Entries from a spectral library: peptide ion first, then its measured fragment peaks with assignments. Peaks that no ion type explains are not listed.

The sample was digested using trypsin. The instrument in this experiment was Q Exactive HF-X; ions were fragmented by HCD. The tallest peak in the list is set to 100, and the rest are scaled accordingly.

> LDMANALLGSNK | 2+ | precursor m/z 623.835
104.055	95	Imm-M
129.104	58	y1-H2O
201.126	62	a2
229.121	100	b2
258.148	49	internal-LGS
360.162	34	b3
405.214	81	y4
518.299	78	y5
631.385	62	y6
702.425	49	y7
816.466	88	y8
887.505	74	y9
1018.547	48	y10
1133.577	38	y11
Confidence in the match: 0.99